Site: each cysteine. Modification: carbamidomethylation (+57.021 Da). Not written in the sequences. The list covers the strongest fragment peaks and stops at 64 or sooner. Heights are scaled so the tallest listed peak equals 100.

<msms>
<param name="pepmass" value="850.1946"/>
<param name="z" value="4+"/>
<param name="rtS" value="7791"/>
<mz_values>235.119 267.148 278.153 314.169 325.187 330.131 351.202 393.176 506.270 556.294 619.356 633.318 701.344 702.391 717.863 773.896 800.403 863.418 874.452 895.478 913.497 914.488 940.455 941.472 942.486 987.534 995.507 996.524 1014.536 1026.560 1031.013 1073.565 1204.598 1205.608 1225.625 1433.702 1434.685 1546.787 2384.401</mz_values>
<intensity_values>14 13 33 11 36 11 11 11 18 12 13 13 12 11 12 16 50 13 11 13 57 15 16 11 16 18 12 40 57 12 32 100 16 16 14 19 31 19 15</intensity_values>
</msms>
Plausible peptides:
#1 FFPHTAVITPNLAEAELLTQMPIKNLDDMK: 90%
Modified residues: none
Monoisotopic mass: 3396.7462 Da
Matched intensity: 71%
Cleavages seen: 13 of 29
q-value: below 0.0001
From protein: pyridoxal kinase (IGS65_008065, A0AAX1K207)
Species: Streptococcus mutans
Neutral mass: 3396.749 Da
Annotation: 278.15 is y2, 393.18 is y3, 863.42 is y7, 1073.57 is y9, 1204.60 is y10, 1433.70 is y12, 1546.79 is y13, 773.90 is y13++, 701.34 is b6, 800.40 is b7, 913.50 is b8, 1014.54 is b9, 556.29 is b10++, 1225.63 is b11, 895.48 is b8-H2O, 996.52 is b9-H2O, 267.15 is a2, 235.12 is internal PH, 314.17 is internal LAE, 325.19 is internal PNL, 506.27 is internal PHTAV, 619.36 is internal PHTAVI, 1205.61 is y10 M+1

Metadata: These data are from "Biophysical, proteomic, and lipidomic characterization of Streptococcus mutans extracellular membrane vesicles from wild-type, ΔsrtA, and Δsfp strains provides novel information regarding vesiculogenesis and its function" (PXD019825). This one is from Streptococcus mutans serotype C. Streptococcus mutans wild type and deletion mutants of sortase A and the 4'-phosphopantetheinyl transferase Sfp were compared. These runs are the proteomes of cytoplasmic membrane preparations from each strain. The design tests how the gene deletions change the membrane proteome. Proteins were cut into peptides with trypsin. Spectra were acquired on Q Exactive HF.